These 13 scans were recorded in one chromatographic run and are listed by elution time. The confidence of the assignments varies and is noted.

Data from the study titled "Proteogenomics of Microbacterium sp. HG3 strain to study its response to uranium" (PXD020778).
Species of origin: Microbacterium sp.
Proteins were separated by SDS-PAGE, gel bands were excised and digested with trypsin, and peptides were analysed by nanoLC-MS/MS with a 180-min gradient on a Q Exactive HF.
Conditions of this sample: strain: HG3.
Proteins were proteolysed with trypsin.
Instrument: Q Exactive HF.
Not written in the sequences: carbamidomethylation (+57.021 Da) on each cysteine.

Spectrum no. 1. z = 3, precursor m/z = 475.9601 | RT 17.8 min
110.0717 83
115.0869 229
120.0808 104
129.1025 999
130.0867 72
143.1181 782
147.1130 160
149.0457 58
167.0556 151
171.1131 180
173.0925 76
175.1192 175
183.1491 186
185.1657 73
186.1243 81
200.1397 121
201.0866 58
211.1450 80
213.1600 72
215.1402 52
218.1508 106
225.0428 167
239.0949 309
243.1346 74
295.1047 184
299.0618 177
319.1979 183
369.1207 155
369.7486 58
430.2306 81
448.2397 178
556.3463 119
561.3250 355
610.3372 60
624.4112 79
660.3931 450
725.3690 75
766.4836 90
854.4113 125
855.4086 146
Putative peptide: GKKIEPIVLETAK (prob. 0.99)
Precursor neutral mass: 1424.858 Da
What each peak is:
  129.1025 y1-H2O
  660.3931 y6
  561.3250 y5
  319.1979 y3
  448.2397 y4
  147.1130 y1
  200.1397 y2-H2O
  556.3463 b5
  218.1508 y2
  766.4836 b7
  430.2306 y4-H2O
  186.1243 b2
  130.0867 y1-NH3

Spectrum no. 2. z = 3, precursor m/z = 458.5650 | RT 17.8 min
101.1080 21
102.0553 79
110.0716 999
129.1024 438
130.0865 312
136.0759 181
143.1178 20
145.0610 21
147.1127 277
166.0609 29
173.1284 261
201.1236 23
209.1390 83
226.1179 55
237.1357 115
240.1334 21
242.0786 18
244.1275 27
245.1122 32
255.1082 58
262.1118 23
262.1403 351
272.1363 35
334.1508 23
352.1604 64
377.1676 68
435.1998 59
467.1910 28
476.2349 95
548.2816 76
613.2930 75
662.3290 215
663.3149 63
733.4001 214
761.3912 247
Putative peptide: DRYLNVHVDDK (prob. 0.99)
Precursor neutral mass: 1372.673 Da
What each peak is:
  110.0716 imm. H
  129.1024 y1-H2O
  262.1403 y2
  130.0865 y1-NH3
  147.1127 y1
  761.3912 b6
  662.3290 b5
  733.4001 a6
  136.0759 imm. Y
  237.1357 VH internal
  476.2349 y4
  209.1390 VH-CO internal
  548.2816 b4
  613.2930 y5
  377.1676 y3
  352.1604 HVD internal
  435.1998 b3
  255.1082 b2-NH3
  272.1363 b2
  245.1122 y2-NH3
  467.1910 HVDD internal
  244.1275 y2-H2O
  101.1080 imm. K

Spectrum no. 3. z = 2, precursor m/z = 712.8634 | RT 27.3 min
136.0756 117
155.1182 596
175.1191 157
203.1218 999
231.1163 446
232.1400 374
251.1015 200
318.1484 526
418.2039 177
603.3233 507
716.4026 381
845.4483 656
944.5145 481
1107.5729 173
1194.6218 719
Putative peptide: VMSYVEIGKGEGR (prob. 0.99)
Precursor neutral mass: 1423.712 Da
What each peak is:
  203.1218 a2
  1194.6218 y11
  845.4483 y8
  318.1484 b3
  603.3233 y6
  944.5145 y9
  231.1163 b2
  716.4026 y7
  232.1400 y2
  251.1015 SY internal
  418.2039 y4
  1107.5729 y10
  175.1191 y1
  136.0756 imm. Y

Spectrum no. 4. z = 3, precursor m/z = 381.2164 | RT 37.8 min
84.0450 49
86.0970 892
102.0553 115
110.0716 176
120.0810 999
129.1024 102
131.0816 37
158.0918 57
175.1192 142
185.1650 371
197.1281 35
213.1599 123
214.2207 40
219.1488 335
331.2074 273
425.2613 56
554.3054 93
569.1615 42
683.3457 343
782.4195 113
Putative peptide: FVLVEEHIR (prob. 0.99)
Precursor neutral mass: 1140.627 Da
What each peak is:
  120.0810 imm. F
  86.0970 imm. L/I
  185.1650 VL-CO internal
  683.3457 y5
  219.1488 a2
  110.0716 imm. H
  175.1192 y1
  213.1599 VL internal
  102.0553 imm. E
  782.4195 y6
  554.3054 y4
  158.0918 y1-NH3
  425.2613 y3
  84.0450 imm. E-H2O

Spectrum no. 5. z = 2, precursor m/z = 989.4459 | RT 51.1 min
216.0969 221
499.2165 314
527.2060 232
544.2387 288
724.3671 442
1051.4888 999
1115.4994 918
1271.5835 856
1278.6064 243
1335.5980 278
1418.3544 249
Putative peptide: TNDNVVGYPM(ox)M(ox)PVYMSK (prob. 0.90)
Precursor neutral mass: 1976.877 Da
What each peak is:
  1115.4994 y9
  1271.5835 y11-CH4SO
  724.3671 y6
  544.2387 b5
  1335.5980 y11
  527.2060 b5-NH3
  216.0969 b2

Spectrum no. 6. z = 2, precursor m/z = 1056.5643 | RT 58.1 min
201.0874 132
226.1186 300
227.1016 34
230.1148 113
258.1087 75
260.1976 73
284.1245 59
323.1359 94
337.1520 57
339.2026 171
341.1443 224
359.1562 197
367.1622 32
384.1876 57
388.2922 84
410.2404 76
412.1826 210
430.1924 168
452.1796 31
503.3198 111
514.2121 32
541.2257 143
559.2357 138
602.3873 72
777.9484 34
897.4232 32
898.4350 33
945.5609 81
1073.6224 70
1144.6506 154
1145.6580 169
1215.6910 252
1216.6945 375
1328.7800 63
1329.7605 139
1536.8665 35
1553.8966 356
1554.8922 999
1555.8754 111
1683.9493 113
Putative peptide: EATGAEPQIAAQTEIVDKLK (prob. 0.99)
Precursor neutral mass: 2111.114 Da
What each peak is:
  1216.6945 y11 isotope
  1553.8966 y14
  226.1186 PQ internal
  1215.6910 y11
  341.1443 b4-H2O
  412.1826 b5-H2O
  359.1562 b4
  339.2026 PQI internal
  1145.6580 y10 isotope
  430.1924 b5
  1144.6506 y10
  541.2257 b6-H2O
  559.2357 b6
  201.0874 b2
  230.1148 QT internal
  503.3198 y4
  388.2922 y3
  945.5609 y8
  410.2404 PQIA internal
  258.1087 GAE internal
  260.1976 y2
  602.3873 y5
  1073.6224 y9
  1328.7800 y12
  284.1245 b3-H2O
  1536.8665 y14-NH3
  227.1016 EP internal
  897.4232 b9

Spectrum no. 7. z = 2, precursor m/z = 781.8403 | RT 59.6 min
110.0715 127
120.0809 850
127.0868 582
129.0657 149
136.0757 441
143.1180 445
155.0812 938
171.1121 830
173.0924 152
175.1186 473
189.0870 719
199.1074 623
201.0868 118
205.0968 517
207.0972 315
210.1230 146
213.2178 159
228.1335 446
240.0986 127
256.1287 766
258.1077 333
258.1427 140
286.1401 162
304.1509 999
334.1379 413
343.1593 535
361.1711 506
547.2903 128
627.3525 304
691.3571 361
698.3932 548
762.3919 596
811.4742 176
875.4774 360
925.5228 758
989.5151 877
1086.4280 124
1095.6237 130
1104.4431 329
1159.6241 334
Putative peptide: LGLSDEDDEEVGPTS (prob. 0.90)
From protein: Cell division ATP-binding protein FtsE (ftsE, A0A4Y4B7T2); Precursor neutral mass: 1561.666 Da
What each peak is:
  304.1509 y3
  171.1121 b2
  256.1287 GPT internal
  189.0870 y2-H2O
  343.1593 y4-H2O
  361.1711 y4
  143.1180 a2
  207.0972 y2
  286.1401 y3-H2O
  258.1427 GLS internal

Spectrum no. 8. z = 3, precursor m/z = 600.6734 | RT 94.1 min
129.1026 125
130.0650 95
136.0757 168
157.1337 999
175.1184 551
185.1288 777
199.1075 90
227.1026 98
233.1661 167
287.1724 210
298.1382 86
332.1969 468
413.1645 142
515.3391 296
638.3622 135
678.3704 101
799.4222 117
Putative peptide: IAFLPEADVLTDALRR (prob. 0.90)
Precursor neutral mass: 1798.998 Da
What each peak is:
  157.1337 a2
  185.1288 b2
  175.1184 y1
  332.1969 b3
  515.3391 y4
  413.1645 PEAD internal
  678.3704 y12++
  227.1026 PE internal
  199.1075 PE-CO internal
  298.1382 PEA internal

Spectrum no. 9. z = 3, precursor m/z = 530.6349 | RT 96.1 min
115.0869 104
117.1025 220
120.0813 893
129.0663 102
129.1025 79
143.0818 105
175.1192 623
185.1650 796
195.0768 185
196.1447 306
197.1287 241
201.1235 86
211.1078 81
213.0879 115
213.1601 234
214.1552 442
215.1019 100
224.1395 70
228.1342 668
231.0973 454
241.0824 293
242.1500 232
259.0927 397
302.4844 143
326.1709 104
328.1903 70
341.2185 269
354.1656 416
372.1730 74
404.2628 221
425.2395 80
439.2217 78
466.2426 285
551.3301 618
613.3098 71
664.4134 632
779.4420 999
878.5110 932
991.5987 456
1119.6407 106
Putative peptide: EELVQIVDLFTKR (prob. 0.99)
From protein: ATP-dependent Clp protease ATP-binding subunit (PWF71_14845, A0AAJ5VA97); Precursor neutral mass: 1588.883 Da
What each peak is:
  779.4420 y6
  878.5110 y7
  120.0813 imm. F
  185.1650 LV-CO internal
  228.1342 VQ internal
  664.4134 y5
  175.1192 y1
  551.3301 y4
  991.5987 y8
  231.0973 a2
  214.1552 QI-CO internal
  354.1656 b3-H2O
  259.0927 b2
  241.0824 b2-H2O
  341.2185 LVQ internal
  213.1601 LV internal
  242.1500 QI internal
  404.2628 y3
  215.1019 VD internal
  372.1730 b3

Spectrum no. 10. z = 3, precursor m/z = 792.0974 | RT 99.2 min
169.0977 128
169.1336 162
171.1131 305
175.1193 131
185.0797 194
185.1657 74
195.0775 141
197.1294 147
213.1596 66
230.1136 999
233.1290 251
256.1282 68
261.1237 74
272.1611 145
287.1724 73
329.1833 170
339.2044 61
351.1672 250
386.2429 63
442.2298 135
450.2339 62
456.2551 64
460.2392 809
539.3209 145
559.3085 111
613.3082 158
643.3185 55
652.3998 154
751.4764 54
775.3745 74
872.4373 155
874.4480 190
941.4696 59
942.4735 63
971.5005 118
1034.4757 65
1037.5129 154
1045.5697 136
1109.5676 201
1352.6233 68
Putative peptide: GITPGIATVLVGADPASQLYVGM(ox)K (prob. 0.90)
Precursor neutral mass: 2373.270 Da
What each peak is:
  171.1131 b2
  351.1672 y3
  1109.5676 y10
  874.4480 y17-NH3++
  329.1833 SQL internal
  613.3082 y5
  539.3209 b6
  272.1611 b3
  1045.5697 y10-CH4SO
  287.1724 y3-CH4SO
  256.1282 TPG internal
  386.2429 y4-CH4SO
  942.4735 y8 isotope
  450.2339 y4
  339.2044 PGIA internal
  941.4696 y8

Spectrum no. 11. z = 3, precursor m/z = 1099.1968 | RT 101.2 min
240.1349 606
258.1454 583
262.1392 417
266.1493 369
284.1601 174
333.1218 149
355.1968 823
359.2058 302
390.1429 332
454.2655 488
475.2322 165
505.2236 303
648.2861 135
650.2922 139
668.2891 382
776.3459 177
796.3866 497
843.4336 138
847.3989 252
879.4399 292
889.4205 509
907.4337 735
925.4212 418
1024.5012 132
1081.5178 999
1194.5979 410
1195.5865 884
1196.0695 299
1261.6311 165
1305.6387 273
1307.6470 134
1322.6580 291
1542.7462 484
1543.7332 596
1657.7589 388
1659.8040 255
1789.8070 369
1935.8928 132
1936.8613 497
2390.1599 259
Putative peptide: VGTFGGM(ox)QIPSVAVFMDGYQLGVEKYNEDK (prob. 0.99)
Precursor neutral mass: 3294.569 Da
What each peak is:
  1081.5178 y9
  355.1968 PSVA internal
  907.4337 b9
  240.1349 b3-H2O
  258.1454 b3
  889.4205 b9-H2O
  796.3866 y6
  454.2655 PSVAV internal
  1542.7462 y13
  925.4212 y7
  262.1392 y2
  1194.5979 y10
  1657.7589 y14
  668.2891 y5
  266.1493 PSV-H2O internal
  390.1429 GGM(ox)Q internal
  505.2236 y4
  879.4399 a9
  1322.6580 y11
  1305.6387 y11-NH3
  776.3459 b8-H2O
  284.1601 PSV internal
  1261.6311 b13
  333.1218 GM(ox)Q internal
  843.4336 b9-CH4SO
  648.2861 b7-H2O
  1935.8928 y16
  1024.5012 y8

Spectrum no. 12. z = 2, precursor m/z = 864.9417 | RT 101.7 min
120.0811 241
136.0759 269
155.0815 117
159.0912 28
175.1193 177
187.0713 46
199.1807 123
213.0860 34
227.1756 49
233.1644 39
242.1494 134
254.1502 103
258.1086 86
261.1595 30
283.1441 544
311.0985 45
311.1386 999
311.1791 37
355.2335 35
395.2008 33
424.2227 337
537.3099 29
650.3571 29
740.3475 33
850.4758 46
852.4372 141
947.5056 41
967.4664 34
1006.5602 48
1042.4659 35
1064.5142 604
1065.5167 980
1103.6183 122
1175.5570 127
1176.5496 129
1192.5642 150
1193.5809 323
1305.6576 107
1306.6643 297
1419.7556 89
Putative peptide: YFIIQPDLASWGYR (prob. 0.99)
Precursor neutral mass: 1727.869 Da
What each peak is:
  311.1386 b2
  1064.5142 y9
  283.1441 a2
  424.2227 b3
  136.0759 imm. Y
  120.0811 imm. F
  175.1193 y1
  1192.5642 y10
  852.4372 y7
  242.1494 IQ internal
  1175.5570 y10-NH3
  199.1807 II-CO internal
  1305.6576 y11
  227.1756 II internal
  233.1644 FI-CO internal
  355.2335 IIQ internal
  213.0860 PD internal
  967.4664 y8
  395.2008 y3
  261.1595 FI internal
  537.3099 b4
  159.0912 imm. W

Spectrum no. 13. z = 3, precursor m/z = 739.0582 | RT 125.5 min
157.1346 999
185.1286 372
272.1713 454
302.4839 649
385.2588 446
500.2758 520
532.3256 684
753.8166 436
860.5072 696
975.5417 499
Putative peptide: AIDSLIADGLAEADGSALFLPR (prob. 0.75) or AIDSLIADGLAEADGASLFLPR (prob. 0.10)
Precursor neutral mass: 2214.153 Da
What each peak is, taking the likeliest candidate:
  157.1346 a2
  860.5072 y8
  532.3256 y4
  500.2758 b5
  975.5417 y9
  272.1713 y2
  385.2588 y3
  185.1286 b2